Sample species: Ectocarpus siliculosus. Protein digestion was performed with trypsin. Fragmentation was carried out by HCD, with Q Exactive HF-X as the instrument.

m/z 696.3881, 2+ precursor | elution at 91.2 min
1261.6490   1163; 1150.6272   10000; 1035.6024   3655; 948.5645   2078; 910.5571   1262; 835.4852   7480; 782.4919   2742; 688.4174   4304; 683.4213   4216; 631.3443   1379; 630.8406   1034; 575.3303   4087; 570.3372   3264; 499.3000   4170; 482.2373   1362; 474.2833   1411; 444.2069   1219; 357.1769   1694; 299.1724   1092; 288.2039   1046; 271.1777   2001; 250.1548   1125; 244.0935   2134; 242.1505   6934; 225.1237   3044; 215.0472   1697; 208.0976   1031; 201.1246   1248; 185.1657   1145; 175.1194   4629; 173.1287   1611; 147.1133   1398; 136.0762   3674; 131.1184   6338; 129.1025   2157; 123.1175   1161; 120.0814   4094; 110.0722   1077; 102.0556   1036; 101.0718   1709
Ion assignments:
  175.1194 y1
  288.2039 y2
  474.2833 y3
  575.3303 y4
  688.4174 y5
  835.4852 y6
  948.5645 y7
  1035.6024 y8
  1150.6272 y9
  242.1505 b2
  357.1769 b3
  444.2069 b4
  271.1777 y2-NH3
  1261.6490 y10-NH3
  630.8406 y10-H2O++
  225.1237 b2-NH3
  173.1287 SL-CO internal
  201.1246 SL internal
  244.0935 QD internal
  101.0718 imm(Q)
  120.0814 imm(F)
  631.3443 y10-H2O++ iso1
Candidate peptides:
1) LQDSLFLTWIR 99%
Formula: C66H102N16O17
Theoretical neutral mass: 1390.7609 Da
Matched intensity: 63%
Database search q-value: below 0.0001
Protein's organism: Ectocarpus siliculosus
Measured neutral mass: 1390.762 Da
Order taken from the database: L1-Q2